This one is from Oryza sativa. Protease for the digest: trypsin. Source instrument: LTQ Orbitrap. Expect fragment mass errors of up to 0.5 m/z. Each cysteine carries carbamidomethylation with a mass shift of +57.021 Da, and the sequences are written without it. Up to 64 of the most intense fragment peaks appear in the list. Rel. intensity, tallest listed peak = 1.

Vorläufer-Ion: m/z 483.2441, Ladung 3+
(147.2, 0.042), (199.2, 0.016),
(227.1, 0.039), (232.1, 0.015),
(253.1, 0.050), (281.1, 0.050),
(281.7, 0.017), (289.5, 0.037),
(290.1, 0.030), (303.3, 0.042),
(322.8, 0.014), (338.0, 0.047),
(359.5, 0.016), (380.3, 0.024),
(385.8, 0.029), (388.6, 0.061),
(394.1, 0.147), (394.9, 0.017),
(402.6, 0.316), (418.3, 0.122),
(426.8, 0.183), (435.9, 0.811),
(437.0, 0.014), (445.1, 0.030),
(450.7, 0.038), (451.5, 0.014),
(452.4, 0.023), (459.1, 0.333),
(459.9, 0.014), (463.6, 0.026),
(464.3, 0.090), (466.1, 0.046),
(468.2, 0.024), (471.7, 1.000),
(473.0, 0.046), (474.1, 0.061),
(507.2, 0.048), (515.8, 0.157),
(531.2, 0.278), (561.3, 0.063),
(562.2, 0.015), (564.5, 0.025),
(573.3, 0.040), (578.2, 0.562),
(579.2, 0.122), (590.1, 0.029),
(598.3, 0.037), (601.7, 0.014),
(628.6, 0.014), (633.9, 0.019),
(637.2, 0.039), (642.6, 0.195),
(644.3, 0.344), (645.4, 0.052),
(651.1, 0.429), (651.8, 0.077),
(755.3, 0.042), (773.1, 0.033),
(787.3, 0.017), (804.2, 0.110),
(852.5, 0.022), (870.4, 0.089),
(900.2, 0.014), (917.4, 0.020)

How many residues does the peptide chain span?
Residue count: 13.

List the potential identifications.
HDPNNPELLDGVK
Match confidence: 99%

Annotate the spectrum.
435.9 [y8²⁺] | 578.2 [b5] | 651.1 [b12²⁺] | 644.3 [y6] | 459.1 [b8²⁺] | 402.6 [b7²⁺] | 531.2 [y5] | 642.6 [b12-H2O²⁺] | 426.8 [y8-H2O²⁺] | 515.8 [b9²⁺] | 394.1 [b7-NH3²⁺ or b7-H2O²⁺] | 579.2 [b5 M+1] | 418.3 [y4] | 804.2 [b7] | 464.3 [b4] | 870.4 [y8] | 645.4 [y6 M+1] | 253.1 [b2] | 147.2 [y1] | 303.3 [y3] | 573.3 [b10²⁺] | 598.3 [y11²⁺] | 852.5 [y8-H2O]

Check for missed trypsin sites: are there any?
The peptide contains none.

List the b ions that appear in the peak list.
b2, b4, b5, b7, b8, b9, b10 and b12.

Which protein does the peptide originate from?
STI1 domain-containing protein (OsJ_07704, B9F1C2), residues 486 to 498 (not unique: other genes encoding it, 1).